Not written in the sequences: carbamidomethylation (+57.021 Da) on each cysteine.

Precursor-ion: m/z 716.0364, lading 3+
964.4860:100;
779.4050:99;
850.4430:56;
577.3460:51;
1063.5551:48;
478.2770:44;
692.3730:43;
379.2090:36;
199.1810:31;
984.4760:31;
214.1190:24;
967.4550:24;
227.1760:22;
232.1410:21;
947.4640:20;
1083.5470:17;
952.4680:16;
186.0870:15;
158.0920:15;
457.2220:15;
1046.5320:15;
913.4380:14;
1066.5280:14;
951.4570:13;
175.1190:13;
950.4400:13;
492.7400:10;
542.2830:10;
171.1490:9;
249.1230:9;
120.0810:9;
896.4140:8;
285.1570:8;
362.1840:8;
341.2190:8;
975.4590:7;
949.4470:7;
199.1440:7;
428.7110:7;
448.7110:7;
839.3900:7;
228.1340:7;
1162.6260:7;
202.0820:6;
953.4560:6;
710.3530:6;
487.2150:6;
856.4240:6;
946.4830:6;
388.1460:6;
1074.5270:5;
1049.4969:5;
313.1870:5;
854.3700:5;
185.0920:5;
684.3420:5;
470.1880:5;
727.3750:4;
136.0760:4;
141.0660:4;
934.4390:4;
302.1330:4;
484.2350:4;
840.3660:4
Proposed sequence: LLNSNGQEGAVVNASDVVFGR (0.99)
Precursor mass error: +2.8 ppm
Bonds covered: 16 of 20
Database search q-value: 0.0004
Fragment assignments:
175.1190	y1
232.1410	y2
379.2090	y3
478.2770	y4
577.3460	y5
692.3730	y6
779.4050	y7
850.4430	y8
964.4860	y9
1063.5551	y10
1162.6260	y11
227.1760	b2
341.2190	b3
727.3750	b7
856.4240	b8
913.4380	b9
984.4760	b10
1083.5470	b11
158.0920	y1-NH3
362.1840	y3-NH3
946.4830	y9-H2O
947.4640	y9-NH3
1046.5320	y10-NH3
951.4570	y19-H2O 2+
839.3900	b8-NH3
896.4140	b9-NH3
967.4550	b10-NH3
199.1810	a2
171.1490	int. VV-CO
186.0870	int. GQ
199.1440	int. VV
202.0820	int. NS
214.1190	int. VN
228.1340	int. LN
285.1570	int. VNA
302.1330	int. SDV
313.1870	int. VVN
388.1460	int. NASD
120.0810	immonium F

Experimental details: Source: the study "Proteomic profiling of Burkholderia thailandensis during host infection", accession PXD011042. The study covers Homo sapiens and Burkholderia thailandensis. Sample conditions: extract: total lysate (input); fraction: gel band 10. The proteins underwent trypsin digestion. Run on Q Exactive.